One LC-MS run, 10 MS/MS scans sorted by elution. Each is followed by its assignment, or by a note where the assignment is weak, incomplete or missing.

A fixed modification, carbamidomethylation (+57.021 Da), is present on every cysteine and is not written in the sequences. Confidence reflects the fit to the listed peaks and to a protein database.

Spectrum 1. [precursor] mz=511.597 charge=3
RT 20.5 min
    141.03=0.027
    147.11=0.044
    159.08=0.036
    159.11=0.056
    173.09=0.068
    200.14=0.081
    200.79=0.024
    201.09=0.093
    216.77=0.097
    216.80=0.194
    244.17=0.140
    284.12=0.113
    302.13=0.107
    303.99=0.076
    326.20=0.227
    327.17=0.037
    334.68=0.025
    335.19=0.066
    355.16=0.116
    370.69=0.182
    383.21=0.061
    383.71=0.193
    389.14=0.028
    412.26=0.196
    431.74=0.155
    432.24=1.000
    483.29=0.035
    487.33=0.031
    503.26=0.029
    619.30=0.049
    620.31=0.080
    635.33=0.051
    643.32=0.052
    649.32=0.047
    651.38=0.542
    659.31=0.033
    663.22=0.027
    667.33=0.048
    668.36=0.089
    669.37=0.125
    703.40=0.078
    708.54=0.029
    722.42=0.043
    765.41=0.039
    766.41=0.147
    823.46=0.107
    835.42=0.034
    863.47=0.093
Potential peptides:
#1 AKPSGM(+15.99)QNSEQLVK (unlikely, 30%)
Ion assignments:
y(1) 147.11
b(2) 200.14
y(4) 2+ 244.17
y(4) 487.33
y(12)-CH4SO 2+ 635.33
y(12) 2+ 667.33
y(6) 703.40

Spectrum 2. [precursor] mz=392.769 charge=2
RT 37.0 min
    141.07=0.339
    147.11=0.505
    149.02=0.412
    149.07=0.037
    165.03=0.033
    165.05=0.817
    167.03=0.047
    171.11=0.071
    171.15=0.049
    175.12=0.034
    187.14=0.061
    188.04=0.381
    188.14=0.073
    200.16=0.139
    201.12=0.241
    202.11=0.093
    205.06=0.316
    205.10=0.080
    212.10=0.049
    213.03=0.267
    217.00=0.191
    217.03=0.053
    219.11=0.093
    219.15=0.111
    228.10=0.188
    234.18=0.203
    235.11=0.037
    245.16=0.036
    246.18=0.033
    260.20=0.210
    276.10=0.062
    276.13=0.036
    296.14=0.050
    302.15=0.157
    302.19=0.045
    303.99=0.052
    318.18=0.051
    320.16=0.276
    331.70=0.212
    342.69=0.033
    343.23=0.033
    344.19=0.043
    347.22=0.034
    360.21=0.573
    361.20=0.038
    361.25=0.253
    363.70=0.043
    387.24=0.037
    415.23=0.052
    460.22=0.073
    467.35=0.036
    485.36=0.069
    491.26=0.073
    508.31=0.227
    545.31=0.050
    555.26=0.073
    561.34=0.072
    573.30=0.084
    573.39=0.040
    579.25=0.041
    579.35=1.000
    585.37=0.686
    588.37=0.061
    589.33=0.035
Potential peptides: unknown

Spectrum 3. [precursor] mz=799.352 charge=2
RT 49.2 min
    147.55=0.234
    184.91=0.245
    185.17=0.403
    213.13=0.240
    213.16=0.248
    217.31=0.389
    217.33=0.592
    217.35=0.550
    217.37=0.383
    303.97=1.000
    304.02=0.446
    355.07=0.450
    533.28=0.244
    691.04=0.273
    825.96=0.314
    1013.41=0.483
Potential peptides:
#1 VLNEECDQNWYK (possible, 60%)
Ion assignments:
a(2) 185.17
b(2) 213.16
y(7) 1013.41

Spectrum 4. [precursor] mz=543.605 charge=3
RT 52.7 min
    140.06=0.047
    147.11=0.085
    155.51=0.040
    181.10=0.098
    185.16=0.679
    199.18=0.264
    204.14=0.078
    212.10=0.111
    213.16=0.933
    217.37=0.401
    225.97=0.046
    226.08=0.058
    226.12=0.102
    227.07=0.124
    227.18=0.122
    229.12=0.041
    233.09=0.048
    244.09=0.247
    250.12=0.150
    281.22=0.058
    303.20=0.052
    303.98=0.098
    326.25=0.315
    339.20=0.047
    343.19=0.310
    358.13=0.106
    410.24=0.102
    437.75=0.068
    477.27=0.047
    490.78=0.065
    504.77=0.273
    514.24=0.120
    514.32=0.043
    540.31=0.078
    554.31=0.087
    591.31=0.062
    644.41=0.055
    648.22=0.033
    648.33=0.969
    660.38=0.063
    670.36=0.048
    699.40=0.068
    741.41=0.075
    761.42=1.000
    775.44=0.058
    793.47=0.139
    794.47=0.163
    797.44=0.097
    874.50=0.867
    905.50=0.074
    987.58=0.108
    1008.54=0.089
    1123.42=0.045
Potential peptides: no reliable match

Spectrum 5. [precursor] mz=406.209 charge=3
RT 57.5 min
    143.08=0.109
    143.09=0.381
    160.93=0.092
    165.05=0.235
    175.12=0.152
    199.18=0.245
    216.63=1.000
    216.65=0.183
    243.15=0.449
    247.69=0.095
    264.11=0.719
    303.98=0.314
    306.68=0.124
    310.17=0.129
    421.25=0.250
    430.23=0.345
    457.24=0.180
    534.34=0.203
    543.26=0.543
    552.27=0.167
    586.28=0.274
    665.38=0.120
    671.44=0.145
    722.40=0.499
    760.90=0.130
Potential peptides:
#1 IEDHGMLFVR (confident, 99%)
Ion assignments:
y(1) 175.12
y(3) 421.25
y(7) 2+ 430.23
y(4) 534.34
y(9)-H2O 2+ 543.26
y(9) 2+ 552.27
y(5) 665.38
y(6) 722.40

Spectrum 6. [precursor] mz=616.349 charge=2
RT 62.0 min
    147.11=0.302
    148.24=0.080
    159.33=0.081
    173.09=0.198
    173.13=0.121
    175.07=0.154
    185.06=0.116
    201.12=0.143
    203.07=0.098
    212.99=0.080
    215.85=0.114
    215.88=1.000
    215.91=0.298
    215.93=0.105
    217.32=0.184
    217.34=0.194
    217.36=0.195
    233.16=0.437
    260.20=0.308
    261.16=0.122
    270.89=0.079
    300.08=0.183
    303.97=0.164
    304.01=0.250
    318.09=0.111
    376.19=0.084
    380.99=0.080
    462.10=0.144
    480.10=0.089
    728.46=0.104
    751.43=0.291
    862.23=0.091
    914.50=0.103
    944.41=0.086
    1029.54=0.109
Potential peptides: no reliable match

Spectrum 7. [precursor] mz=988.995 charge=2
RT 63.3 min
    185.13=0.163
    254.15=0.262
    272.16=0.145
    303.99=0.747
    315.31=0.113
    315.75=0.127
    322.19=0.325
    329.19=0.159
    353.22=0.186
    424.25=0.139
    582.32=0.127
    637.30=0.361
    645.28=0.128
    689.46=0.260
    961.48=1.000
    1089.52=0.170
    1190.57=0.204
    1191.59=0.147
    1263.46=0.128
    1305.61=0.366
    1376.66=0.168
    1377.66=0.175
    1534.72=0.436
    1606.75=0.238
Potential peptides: unknown

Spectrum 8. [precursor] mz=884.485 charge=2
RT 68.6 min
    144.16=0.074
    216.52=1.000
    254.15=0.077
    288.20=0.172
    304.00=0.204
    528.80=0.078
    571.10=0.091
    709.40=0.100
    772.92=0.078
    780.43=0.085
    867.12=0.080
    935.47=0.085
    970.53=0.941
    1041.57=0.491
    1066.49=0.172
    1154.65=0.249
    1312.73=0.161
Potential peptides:
#1 VVEQGTIAPGSNIVDLR (probable, 90%)
Ion assignments:
y(2) 288.20
b(7)-H2O 709.40
b(8)-H2O 780.43
b(10)-NH3 935.47
y(9) 970.53
y(10) 1041.57
y(11) 1154.65
y(13) 1312.73

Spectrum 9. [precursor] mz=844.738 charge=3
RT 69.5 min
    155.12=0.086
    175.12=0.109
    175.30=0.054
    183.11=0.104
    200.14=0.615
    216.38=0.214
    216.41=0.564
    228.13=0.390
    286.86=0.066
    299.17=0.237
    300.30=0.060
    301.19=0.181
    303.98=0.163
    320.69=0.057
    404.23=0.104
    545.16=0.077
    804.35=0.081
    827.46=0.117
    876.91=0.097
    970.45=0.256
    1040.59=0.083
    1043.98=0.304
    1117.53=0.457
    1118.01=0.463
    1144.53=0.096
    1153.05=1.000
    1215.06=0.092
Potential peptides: not identified

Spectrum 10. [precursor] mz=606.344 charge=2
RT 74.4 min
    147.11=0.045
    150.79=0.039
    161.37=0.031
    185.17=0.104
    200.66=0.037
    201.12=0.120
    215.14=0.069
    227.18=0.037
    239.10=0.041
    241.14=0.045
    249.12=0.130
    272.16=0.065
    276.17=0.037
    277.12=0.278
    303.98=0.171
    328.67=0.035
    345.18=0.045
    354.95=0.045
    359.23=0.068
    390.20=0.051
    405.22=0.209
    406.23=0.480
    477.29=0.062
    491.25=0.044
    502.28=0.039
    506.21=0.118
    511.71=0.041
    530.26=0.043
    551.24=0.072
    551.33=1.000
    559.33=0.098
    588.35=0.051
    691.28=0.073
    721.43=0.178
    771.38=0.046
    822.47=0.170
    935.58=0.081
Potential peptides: unassigned

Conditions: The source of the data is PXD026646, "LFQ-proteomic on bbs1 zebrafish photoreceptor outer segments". Source species: Danio rerio. Study of the role of Bbs1/BBSome in zebrafish photoreceptor outer segment protein composition. Outer segments were mechanically isolated and sucrose-gradient enriched from adult (5 month) zygotic bbs1 mutants and wild-type sibling controls (4 pooled samples each) and analysed by label-free quantitative proteomics. Experimental condition: material: photoreceptor outer segments (retina); genotype: bbs1 knockout; time: adult, 5 months; extract: sucrose gradient enriched outer segments. Digestion: trypsin. Peptides were fragmented with HCD and the spectra were recorded on Q Exactive HF.